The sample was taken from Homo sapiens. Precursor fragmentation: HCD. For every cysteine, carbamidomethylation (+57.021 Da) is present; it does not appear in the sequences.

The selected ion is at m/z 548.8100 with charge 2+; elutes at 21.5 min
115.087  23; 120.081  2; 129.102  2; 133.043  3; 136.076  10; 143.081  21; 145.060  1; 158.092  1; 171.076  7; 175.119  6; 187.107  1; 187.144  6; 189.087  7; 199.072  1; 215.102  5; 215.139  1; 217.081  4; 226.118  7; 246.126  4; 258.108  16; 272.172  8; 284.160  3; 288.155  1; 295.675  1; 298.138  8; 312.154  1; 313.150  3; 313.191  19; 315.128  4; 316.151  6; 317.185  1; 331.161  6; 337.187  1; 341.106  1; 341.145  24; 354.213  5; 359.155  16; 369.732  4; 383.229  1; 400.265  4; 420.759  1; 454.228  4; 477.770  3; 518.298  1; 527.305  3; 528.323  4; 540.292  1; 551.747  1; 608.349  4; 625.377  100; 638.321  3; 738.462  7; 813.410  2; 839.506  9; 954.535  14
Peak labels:
y1	175.119
y2	272.172
y3	400.265
y4	528.323
y5	625.377
y5++	313.191
y6	738.462
y6++	369.732
y7	839.506
y8	954.535
y8++	477.770
b1	143.081
b2	258.108
b3	359.155
y1-NH3	158.092
y5-NH3	608.349
b3-H2O	341.145
b4-H2O	454.228
a1	115.087
a3	331.161
prec-NH3++	540.292
TL-CO internal	187.144
DT-CO internal	189.087
DT-H2O internal	199.072
TL internal	215.139
DT internal	217.081
PQ internal	226.118
PQK internal	354.213
Best hit: [Carbamyl]-VDTLPQKPR
Confidence: very strong
Modifications: carbamylation on the N-terminus; Chemical formula: C47H81N15O15; Calculated monoisotopic mass: 1095.6037 Da; Precursor mass error: +1.6 ppm; Intensity explained: 80%; Backbone bonds with an ion: 8 of 8; Source protein: Uteroglobin (SCGB1A1, P11684); Location: 66-74